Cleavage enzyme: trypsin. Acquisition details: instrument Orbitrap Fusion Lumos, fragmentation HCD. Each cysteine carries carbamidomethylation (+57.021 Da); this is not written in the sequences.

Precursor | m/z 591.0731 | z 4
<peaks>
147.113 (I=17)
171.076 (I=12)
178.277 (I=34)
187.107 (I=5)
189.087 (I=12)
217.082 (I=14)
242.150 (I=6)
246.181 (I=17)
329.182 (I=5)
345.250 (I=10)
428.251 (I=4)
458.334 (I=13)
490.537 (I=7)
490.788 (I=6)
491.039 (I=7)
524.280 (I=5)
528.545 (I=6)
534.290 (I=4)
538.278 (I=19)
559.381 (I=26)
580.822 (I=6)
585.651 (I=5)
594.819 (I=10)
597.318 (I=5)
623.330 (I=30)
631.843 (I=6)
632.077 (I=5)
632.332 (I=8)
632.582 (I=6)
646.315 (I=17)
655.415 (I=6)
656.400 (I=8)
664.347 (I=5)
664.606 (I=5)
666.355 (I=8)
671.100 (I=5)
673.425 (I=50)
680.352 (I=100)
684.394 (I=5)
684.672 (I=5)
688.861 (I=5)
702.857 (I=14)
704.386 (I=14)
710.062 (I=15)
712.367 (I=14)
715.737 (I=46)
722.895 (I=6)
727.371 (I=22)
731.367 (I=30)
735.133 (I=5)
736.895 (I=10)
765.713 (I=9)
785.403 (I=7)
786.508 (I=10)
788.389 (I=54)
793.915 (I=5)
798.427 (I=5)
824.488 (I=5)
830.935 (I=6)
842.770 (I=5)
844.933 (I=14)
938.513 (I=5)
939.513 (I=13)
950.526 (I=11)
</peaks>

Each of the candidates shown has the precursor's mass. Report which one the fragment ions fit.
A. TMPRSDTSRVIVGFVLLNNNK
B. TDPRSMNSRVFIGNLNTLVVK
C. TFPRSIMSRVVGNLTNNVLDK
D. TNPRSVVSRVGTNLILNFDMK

It is B, TDPRSMNSRVFIGNLNTLVVK. Matches among the b and y ions: 2 for A, 14 for B, 2 for C and 1 for D.

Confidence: firm, 99%
Annotation: 147.113 y1; 189.087 a2; 217.082 b2; 246.181 y2; 329.182 internal LNT; 345.250 y3; 428.251 internal NTLV; 458.334 y4; 559.381 y5; 646.315 b11^2; 655.415 y6-18; 656.400 y6-17; 673.425 y6; 702.857 b12^2; 715.737 y19^3; 731.367 b13^2; 786.508 y7; 788.389 b14^2; 844.933 b15^2